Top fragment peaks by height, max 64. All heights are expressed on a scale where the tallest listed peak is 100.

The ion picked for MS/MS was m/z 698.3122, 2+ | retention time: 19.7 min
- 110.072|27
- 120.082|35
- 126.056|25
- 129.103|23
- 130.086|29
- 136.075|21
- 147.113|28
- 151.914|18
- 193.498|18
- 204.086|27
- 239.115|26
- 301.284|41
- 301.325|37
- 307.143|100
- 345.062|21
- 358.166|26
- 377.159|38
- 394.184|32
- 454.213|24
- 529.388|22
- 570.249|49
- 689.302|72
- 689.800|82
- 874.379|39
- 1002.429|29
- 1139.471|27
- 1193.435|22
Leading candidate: QQHQAGEYFC[+57.0215]K, probability 99%
Elemental formula: C60H86N18O19S
Theoretical neutral mass: 1394.6037 Da
Mass error: +4.4 ppm
Share of listed intensity explained: 70%
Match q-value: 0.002
Protein match: Cartilage intermediate layer protein 1 (CILP, O75339)
Protein positions: 367-377
Protein's organism: Homo sapiens
Measured neutral mass: 1394.610 Da
Stretches of unproven order: A5-Y8
Fragment assignments: y2 307.143, precursor-NH3++ 689.800, precursor-H2O++ 689.302, y9++ 570.249, y7 874.379, b3-NH3 377.159, F immonium 120.082, b3 394.184, y1-NH3 130.086, y8 1002.429, y1 147.113, H immonium 110.072, b2-H2O 239.115, y3 454.213, y1-H2O 129.103, Y immonium 136.075

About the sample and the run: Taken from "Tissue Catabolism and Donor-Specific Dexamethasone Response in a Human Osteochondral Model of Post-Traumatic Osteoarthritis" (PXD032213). The sample comes from Homo sapiens. Sample details: material: articular cartilage; clinical group: normal (Collins grade 0-1); treatment: no treatment; time: 21 days culture; medium: low-glucose phenol red-free DMEM. For digestion, trypsin was used. Acquisition details: instrument Q Exactive HF-X, fragmentation HCD.